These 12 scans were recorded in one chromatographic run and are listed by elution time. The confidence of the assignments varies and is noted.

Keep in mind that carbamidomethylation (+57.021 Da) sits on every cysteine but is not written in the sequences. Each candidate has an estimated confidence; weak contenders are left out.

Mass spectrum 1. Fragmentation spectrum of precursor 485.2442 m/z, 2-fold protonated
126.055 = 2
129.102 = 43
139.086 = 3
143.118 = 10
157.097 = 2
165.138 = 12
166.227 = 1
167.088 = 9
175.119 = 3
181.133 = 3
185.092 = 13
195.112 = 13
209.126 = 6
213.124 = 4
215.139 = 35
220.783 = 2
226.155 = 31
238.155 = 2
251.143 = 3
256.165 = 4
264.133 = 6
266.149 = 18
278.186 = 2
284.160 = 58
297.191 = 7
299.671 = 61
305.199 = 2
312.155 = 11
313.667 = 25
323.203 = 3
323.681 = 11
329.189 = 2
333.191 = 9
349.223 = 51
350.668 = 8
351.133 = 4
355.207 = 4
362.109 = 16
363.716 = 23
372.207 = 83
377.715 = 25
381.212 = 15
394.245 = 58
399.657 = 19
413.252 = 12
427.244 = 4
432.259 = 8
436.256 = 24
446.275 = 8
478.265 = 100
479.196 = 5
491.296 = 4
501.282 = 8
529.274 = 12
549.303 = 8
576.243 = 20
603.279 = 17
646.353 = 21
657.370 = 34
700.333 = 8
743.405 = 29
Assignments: y2 = 215.139, y4 = 479.196, y5 = 576.243, b2 = 226.155, b3 = 323.203, b4 = 394.245, b5 = 491.296, y3-H3PO4 = 284.160, y4-H3PO4 = 381.212, y5-H3PO4 = 478.265, y6-H3PO4 = 549.303, y7-H3PO4 = 646.353, y8-H3PO4 = 743.405, b2-NH3 = 209.126, b3-H2O = 305.199, b7-H3PO4 = 657.370, b7-H3PO4++ = 329.189, b8-H3PO4++ = 377.715, prec-H3PO4++ = 436.256, internal PP = 195.112, internal PPA = 266.149, internal PPS(+79.97) = 362.109
Likeliest peptide: KPPAPPS(+79.97)PV
Probability correct: 99%
Mods: phosphorylation on S7 | Calculated mass: 968.4732 Da | Mass error: +0.6 ppm | Neutral mass: 968.474 Da

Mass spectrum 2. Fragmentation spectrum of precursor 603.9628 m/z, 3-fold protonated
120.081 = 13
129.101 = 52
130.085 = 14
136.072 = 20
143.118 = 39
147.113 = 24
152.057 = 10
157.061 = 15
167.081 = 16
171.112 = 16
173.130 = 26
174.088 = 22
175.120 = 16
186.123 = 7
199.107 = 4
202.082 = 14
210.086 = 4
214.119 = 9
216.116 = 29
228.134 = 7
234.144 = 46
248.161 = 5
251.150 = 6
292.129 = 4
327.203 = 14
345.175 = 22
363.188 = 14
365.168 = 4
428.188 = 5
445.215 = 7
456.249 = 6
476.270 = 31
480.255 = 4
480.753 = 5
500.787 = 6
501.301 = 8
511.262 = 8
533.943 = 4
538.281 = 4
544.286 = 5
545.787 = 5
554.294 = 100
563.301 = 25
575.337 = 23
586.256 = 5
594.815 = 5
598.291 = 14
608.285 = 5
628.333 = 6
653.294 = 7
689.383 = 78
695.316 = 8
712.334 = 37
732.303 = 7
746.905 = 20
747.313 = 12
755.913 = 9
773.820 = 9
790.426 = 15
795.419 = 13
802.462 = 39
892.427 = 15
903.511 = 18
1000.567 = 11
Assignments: y1 = 147.113, y2 = 234.144, y3 = 363.188, y4 = 476.270, y5 = 575.337, y6 = 689.383, y7 = 802.462, y8 = 903.511, y9 = 1000.567, y9++ = 500.787, b2 = 202.082, b4 = 445.215, y1-H2O = 129.101, y1-NH3 = 130.085, y3-H2O = 345.175, y14-H3PO4++ = 755.913, b4-NH3 = 428.188, b7-H3PO4 = 712.334, a2 = 174.088, prec-NH3+++ = 598.291, internal PT-CO = 171.112, internal NV-CO = 186.123, internal PT = 199.107, internal NV = 214.119, internal IN = 228.134, internal INV = 327.203
Likeliest peptide: NSSRPST(+79.97)PTINVLESK
Probability correct: 50%
Other possibilities: NSSRPS(+79.97)TPTINVLESK [45%]
Same sequence; the site is what is uncertain.
Neutral mass: 1808.867 Da

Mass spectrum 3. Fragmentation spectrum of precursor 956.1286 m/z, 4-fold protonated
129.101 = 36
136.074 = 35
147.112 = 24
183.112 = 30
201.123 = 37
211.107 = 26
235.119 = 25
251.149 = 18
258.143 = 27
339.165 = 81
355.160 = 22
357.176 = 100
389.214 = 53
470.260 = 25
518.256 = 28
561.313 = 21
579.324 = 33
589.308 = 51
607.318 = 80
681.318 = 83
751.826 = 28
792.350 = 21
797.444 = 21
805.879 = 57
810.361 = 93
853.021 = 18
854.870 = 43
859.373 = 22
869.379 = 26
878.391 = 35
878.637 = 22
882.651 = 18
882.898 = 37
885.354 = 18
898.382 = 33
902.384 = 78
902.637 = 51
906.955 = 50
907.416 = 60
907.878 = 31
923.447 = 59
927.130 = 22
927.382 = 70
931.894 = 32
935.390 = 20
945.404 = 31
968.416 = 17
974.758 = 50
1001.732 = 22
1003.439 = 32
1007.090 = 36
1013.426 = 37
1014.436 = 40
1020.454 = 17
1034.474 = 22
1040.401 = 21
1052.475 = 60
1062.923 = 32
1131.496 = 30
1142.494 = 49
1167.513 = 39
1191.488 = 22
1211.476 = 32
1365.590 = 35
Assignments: y1 = 147.112, y3 = 389.214, y4 = 518.256, y5 = 681.318, y6 = 810.361, y7 = 923.447, y9 = 1167.513, b3 = 357.176, b4 = 470.260, b5 = 607.318, y1-H2O = 129.101, y2-NH3 = 258.143, y6-H2O = 792.350, y8-H2O = 1034.474, y12-H3PO4++ = 751.826, y17-H3PO4++ = 1062.923, y20-H3PO4++ = 1191.488, b2-H2O = 211.107, b3-H2O = 339.165, b5-H2O = 589.308, b9-H3PO4 = 1003.439, b10-H3PO4 = 1131.496, b10-H2O = 1211.476, b17-H2O++ = 945.404, a2 = 201.123, a5 = 579.324, internal HP = 235.119, internal IH = 251.149, imm Y = 136.074
Likeliest peptide: EVQIHPDS(+79.97)DQISGLHGNS(+79.97)FHS(+79.97)EDEIEYENQK
Probability correct: 55%
Other possibilities: EVQIHPDS(+79.97)DQIS(+79.97)GLHGNSFHS(+79.97)EDEIEYENQK [35%]
Same sequence; the site is what is uncertain.
Neutral mass: 3820.485 Da

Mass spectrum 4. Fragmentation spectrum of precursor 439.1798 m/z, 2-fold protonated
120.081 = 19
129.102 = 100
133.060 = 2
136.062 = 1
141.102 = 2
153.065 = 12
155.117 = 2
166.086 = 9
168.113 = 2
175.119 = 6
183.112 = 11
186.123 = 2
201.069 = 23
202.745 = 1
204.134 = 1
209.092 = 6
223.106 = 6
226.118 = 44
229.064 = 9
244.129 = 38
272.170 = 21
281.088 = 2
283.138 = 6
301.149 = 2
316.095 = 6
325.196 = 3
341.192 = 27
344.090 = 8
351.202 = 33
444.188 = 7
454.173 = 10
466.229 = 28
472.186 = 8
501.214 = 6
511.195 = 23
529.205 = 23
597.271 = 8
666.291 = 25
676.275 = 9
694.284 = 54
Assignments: y1 = 166.086, y2 = 223.106, y3 = 351.202, y4 = 466.229, y5 = 597.271, b2 = 281.088, y6-H3PO4 = 666.291, b2-H3PO4 = 183.112, internal DKG = 301.149, imm F = 120.081
Likeliest peptide: LS(+79.97)MDKGF
Probability correct: 99%
Mods: phosphorylation on S2 | Calculated mass: 876.3453 Da | Mass error: -0.2 ppm | Neutral mass: 876.345 Da

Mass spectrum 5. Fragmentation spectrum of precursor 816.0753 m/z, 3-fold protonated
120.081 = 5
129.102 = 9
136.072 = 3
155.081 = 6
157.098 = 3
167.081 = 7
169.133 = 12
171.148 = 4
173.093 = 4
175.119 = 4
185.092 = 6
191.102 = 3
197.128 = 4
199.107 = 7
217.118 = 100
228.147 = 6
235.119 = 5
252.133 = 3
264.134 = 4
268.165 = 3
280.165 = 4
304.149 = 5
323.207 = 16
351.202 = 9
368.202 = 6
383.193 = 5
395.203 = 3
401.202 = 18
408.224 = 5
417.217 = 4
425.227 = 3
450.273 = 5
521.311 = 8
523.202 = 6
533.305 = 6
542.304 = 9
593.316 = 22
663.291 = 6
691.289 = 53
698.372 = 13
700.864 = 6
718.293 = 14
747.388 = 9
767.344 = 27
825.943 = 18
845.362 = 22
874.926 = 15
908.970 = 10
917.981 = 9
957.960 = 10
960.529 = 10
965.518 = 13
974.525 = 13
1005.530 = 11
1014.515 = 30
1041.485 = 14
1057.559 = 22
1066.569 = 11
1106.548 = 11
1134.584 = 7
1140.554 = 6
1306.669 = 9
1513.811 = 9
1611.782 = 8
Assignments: y2 = 217.118, y3 = 304.149, y4 = 401.202, y7 = 698.372, y10 = 1005.530, y11 = 1134.584, y13 = 1306.669, b2 = 228.147, b5 = 523.202, b7 = 691.289, b9 = 845.362, b11 = 1041.485, b12 = 1140.554, b17 = 1611.782, b18++ = 874.926, y2-H2O = 199.107, y4-H2O = 383.193, b4-H3PO4 = 368.202, b5-H3PO4 = 425.227, b7-H3PO4 = 593.316, b9-H3PO4 = 747.388, b16-H3PO4++ = 700.864, b17-H3PO4 = 1513.811, b18-H3PO4++ = 825.943, b20-H3PO4++ = 917.981, b20-H2O++ = 957.960, b21-H3PO4++ = 974.525, b21-H2O++ = 1014.515, b23-H3PO4++ = 1066.569, b23-H2O++ = 1106.548, internal GP = 155.081, internal PS-CO = 157.098, internal PS-H2O = 167.081, internal PV-CO = 169.133, internal TA = 173.093, internal PS = 185.092, internal PV = 197.128, internal HP = 235.119, internal PGP = 252.133, internal PGPV = 351.202, internal PGPVV = 450.273
Likeliest peptide: RAS(+79.97)AGPAPGPVVTAEGLHPSLPSPT
Probability correct: 99%
Mods: phosphorylation on S3 | Calculated mass: 2445.2053 Da | Mass error: -0.5 ppm | Neutral mass: 2445.204 Da

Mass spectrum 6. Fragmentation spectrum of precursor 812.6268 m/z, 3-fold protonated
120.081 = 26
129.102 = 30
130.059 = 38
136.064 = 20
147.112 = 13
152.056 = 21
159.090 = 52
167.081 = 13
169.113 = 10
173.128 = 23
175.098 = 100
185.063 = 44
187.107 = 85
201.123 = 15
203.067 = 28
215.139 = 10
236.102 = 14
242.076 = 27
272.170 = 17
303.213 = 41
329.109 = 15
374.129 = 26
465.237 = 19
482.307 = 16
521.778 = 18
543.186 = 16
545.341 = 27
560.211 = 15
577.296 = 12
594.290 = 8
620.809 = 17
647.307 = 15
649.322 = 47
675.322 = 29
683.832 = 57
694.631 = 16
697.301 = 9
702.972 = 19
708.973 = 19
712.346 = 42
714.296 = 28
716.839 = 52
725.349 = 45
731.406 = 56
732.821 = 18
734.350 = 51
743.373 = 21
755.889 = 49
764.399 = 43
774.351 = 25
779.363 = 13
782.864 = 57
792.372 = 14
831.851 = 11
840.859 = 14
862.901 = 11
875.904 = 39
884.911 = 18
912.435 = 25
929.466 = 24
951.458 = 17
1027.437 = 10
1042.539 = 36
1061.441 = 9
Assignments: y2 = 303.213, y4 = 545.341, y6 = 731.406, y8 = 1027.437, b2 = 203.067, b4 = 374.129, b5 = 560.211, y8-H3PO4 = 929.466, y8-H3PO4++ = 465.237, y9-H3PO4++ = 521.778, b3-H2O = 242.076, b5-NH3 = 543.186, imm W = 159.090
Likeliest peptide: DSGNWDT(+79.97)S(+79.97)GSELS(+79.97)EGELEKR
Probability correct: 40%
Other possibilities: DSGNWDTS(+79.97)GS(+79.97)ELS(+79.97)EGELEKR [35%]; DSGNWDT(+79.97)SGS(+79.97)ELS(+79.97)EGELEKR [15%]
Same sequence; the site is what is uncertain.
Neutral mass: 2434.859 Da

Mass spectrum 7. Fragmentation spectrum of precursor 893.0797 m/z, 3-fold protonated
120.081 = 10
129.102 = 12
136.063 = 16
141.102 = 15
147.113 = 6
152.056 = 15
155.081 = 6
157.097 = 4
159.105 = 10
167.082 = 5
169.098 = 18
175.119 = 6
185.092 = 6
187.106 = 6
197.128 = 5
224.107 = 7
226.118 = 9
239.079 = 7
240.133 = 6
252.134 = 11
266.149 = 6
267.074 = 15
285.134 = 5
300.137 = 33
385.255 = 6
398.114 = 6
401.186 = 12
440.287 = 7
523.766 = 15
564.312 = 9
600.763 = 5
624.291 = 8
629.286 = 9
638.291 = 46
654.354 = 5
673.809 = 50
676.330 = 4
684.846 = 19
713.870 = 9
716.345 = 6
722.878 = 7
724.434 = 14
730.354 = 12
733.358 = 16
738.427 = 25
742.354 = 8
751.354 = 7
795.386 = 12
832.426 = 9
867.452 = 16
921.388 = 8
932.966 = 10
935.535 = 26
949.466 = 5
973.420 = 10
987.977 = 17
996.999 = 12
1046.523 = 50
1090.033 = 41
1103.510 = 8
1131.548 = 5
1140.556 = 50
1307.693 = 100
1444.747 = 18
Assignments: y3 = 385.255, y6 = 724.434, y8 = 935.535, y12 = 1307.693, y12++ = 654.354, y13 = 1444.747, y13++ = 722.878, y16++ = 867.452, y17++ = 932.966, y18++ = 996.999, y20++ = 1090.033, y21++ = 1140.556, b2 = 267.074, b3 = 398.114, y13-H2O++ = 713.870, y21-H2O++ = 1131.548, b2-H3PO4 = 169.098, b3-H3PO4 = 300.137, b4-H3PO4 = 401.186, a2 = 239.079, internal PS-CO = 157.097, internal PS-H2O = 167.082, internal PS = 185.092, internal FH = 285.134, imm F = 120.081
Likeliest peptide: S(+79.97)VMTGEQMAAFHPSSTPNPLERPI
Probability correct: 90%
Mods: phosphorylation on S1 | Calculated mass: 2676.2077 Da | Mass error: +3.6 ppm | Neutral mass: 2676.217 Da

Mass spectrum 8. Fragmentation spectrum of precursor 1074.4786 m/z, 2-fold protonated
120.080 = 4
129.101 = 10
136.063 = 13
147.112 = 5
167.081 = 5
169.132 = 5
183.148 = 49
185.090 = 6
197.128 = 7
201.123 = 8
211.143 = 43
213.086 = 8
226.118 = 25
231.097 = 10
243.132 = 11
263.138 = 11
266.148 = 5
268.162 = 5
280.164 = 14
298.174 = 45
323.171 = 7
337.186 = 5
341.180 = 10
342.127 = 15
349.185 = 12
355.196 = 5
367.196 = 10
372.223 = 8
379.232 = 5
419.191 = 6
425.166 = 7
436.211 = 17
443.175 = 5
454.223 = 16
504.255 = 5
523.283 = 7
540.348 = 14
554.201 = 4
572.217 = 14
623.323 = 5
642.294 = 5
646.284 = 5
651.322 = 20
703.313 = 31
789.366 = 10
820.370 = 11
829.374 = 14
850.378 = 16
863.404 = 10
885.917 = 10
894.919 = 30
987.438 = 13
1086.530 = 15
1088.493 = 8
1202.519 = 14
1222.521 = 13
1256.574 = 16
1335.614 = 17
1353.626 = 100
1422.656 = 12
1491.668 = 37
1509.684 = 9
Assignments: y6 = 703.313, y7 = 850.378, y8 = 987.438, y9 = 1088.493, y11 = 1256.574, y12 = 1353.626, b4 = 341.180, y2-H2O = 243.132, y12-H2O = 1335.614, y13-H3PO4 = 1422.656, y14-H3PO4 = 1509.684, b3-H2O = 226.118, b4-H2O = 323.171, b6-H2O = 523.283, internal PPA = 266.148, internal PLS-H2O = 280.164, internal PLS = 298.174, internal PDE = 342.127, internal PPAT = 367.196, internal PDET = 443.175, internal PPATH = 504.255, internal PDETE = 572.217, internal PPATHF = 651.322, imm F = 120.080
Likeliest peptide: GSVPLSSS(+79.97)PPATHFPDETEI
Probability correct: 85%
Other possibilities: GSVPLSS(+79.97)SPPATHFPDETEI [5%]
Same sequence; the site is what is uncertain.
Mods: phosphorylation on S8 | Calculated mass: 2146.9460 Da | Mass error: -1.6 ppm | Neutral mass: 2146.943 Da

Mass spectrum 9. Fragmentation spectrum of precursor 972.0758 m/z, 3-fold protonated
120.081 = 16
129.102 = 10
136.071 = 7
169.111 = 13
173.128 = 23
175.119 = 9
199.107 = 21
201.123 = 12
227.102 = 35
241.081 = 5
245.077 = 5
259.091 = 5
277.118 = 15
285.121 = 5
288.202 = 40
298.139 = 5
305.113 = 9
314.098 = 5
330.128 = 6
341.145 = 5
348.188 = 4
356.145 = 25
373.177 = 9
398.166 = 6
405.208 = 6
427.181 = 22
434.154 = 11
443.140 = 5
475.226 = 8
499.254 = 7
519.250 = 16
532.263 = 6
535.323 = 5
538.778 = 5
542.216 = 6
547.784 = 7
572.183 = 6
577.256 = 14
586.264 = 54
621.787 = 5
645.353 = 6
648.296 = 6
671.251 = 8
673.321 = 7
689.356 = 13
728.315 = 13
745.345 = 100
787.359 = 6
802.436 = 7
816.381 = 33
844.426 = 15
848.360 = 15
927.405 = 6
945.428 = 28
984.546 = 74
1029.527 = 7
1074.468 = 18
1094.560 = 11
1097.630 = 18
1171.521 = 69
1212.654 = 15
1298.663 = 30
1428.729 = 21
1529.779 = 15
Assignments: y4 = 405.208, y5 = 519.250, y6 = 648.296, y7 = 745.345, y7++ = 373.177, y8 = 816.381, y9 = 945.428, y10 = 1074.468, y11 = 1171.521, y11++ = 586.264, y12++ = 621.787, b2 = 201.123, b3 = 348.188, b5 = 577.256, y1-H2O = 129.102, y7-NH3 = 728.315, y9-H2O = 927.405, b6-NH3 = 673.321, b7-H2O = 787.359, a2 = 173.128, internal PE-CO = 199.107, internal PE = 227.102, internal EE-H2O = 241.081, internal ED = 245.077, internal EE = 259.091, internal EAP = 298.139, internal EEA = 330.128, internal PEN = 341.145, internal PEE = 356.145, internal PENG = 398.166, internal EEAP = 427.181, imm F = 120.081
Likeliest peptide: SIFDNLDVVS(+79.97)EDEEAPEEAPENGSNK
Probability correct: 90%
Mods: phosphorylation on S10 | Calculated mass: 2913.2077 Da | Mass error: -0.7 ppm | Neutral mass: 2913.206 Da

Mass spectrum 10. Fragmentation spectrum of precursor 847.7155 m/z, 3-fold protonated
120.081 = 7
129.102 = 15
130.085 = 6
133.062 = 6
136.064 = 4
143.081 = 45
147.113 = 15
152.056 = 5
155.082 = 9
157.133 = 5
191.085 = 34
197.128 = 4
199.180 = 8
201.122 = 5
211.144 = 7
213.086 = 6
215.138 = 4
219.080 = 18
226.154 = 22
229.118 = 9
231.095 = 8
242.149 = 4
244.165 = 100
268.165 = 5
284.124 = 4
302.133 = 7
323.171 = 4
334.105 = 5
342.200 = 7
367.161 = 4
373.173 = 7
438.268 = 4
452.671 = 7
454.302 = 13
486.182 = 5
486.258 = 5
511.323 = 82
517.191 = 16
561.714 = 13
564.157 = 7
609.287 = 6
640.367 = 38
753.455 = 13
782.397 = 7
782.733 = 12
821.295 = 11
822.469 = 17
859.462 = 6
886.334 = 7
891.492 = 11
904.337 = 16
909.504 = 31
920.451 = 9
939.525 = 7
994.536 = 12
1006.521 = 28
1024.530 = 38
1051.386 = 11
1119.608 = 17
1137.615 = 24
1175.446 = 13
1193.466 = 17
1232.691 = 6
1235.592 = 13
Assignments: y1 = 147.113, y2 = 244.165, y4 = 454.302, y5 = 511.323, y6 = 640.367, y7 = 753.455, y8 = 920.451, y11 = 1235.592, b2 = 219.080, b3 = 334.105, b5 = 564.157, b8 = 821.295, b10 = 1051.386, b12 = 1193.466, y1-H2O = 129.102, y1-NH3 = 130.085, y2-H2O = 226.154, y8-H3PO4 = 822.469, y9-H3PO4 = 909.504, y10-H3PO4 = 1024.530, y11-H3PO4 = 1137.615, y11-H2O++ = 609.287, b9-H2O = 904.337, b12-H2O = 1175.446, a2 = 191.085, internal AA = 143.081, internal GP = 155.082, internal LT-H2O = 197.128, internal LD-CO = 201.122, internal PL = 211.144, internal TE-H2O = 213.086, internal LT = 215.138, internal LD = 229.118, internal TE = 231.095, internal GPL = 268.165, internal EGP = 284.124, internal TEA = 302.133, internal LLD = 342.200, internal DSGL = 373.173
Likeliest peptide: SMDDDSGLTEAALLDSS(+79.97)LEGPLPK
Probability correct: 95%
Mods: phosphorylation on S17 | Calculated mass: 2540.1241 Da | Mass error: +0.2 ppm | Neutral mass: 2540.125 Da

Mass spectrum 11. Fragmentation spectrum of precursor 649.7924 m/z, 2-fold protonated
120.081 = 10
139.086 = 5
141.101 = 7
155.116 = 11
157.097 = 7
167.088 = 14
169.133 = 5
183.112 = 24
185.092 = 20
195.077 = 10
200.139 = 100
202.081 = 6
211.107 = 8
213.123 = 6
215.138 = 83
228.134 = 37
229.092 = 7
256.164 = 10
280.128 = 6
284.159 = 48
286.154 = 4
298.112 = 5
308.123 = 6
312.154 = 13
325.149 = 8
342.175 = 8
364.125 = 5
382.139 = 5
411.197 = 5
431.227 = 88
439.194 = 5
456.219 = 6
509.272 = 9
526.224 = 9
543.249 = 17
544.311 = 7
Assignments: y2 = 215.138, y3 = 382.139, b2 = 228.134, b3 = 342.175, b4 = 456.219, b5 = 543.249, y3-H3PO4 = 284.159, y3-H2O = 364.125, y4-H3PO4 = 431.227, y5-H3PO4 = 544.311, b2-NH3 = 211.107, b3-NH3 = 325.149, b4-NH3 = 439.194, b5-NH3 = 526.224, a2 = 200.139, internal NS = 202.081, internal NN = 229.092, imm F = 120.081
Likeliest peptide: NLNNSNLFS(+79.97)PV
Probability correct: 99%
Mods: phosphorylation on S9 | Calculated mass: 1297.5704 Da | Mass error: -0.1 ppm | Neutral mass: 1297.570 Da

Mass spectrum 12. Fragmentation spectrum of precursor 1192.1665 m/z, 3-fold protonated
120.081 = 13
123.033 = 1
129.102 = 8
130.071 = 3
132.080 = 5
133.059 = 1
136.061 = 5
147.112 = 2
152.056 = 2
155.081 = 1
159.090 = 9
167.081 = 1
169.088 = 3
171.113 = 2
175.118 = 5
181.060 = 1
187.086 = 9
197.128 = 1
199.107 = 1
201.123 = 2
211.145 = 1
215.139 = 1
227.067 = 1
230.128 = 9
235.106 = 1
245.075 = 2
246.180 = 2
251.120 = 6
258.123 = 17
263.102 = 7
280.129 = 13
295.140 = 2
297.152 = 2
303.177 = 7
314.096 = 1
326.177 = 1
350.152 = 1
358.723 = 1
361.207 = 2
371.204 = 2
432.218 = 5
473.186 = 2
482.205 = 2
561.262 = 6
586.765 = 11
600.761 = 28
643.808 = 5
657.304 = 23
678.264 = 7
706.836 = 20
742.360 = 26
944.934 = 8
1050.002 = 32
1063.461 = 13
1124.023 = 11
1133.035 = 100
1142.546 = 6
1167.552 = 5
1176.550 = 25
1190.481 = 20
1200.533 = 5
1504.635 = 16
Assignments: y1 = 175.118, y2 = 303.177, y3 = 432.218, y4 = 561.262, y10 = 1190.481, y14 = 1504.635, y17++ = 944.934, y19++ = 1050.002, b2 = 258.123, b3 = 371.204, y21-H3PO4++ = 1133.035, y22-H3PO4++ = 1176.550, b23-H3PO4++ = 1200.533, a2 = 230.128, internal GL = 171.113, internal LS = 201.123, internal PL = 211.145, internal DE-H2O = 227.067, internal DE = 245.075, internal LDED = 473.186, imm W = 159.090
Likeliest peptide: AWLDEDS(+79.97)NLSPS(+79.97)PLRDLSGGLGGQEEEEEQR with an M+1 precursor
Probability correct: 50%
Other possibilities: AWLDEDS(+79.97)N(+0.98)LS(+79.97)PSPLRDLSGGLGGQEEEEEQR [25%]; AWLDEDSNLS(+79.97)PS(+79.97)PLRDLSGGLGGQEEEEEQR with an M+1 precursor [10%]
Neutral mass: 3573.478 Da (M+1 peak)

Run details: The sample was taken from Homo sapiens. Urea lysis, trypsin digestion, Oasis HLB desalting, TiO2 phosphopeptide enrichment; LC-MS/MS on Dionex UltiMate 3000 with Q Exactive Plus, 60 min gradient, data-dependent HCD acquisition. The sample: material: cancer cell line. The proteins had been digested by trypsin. Source instrument: Q Exactive Plus.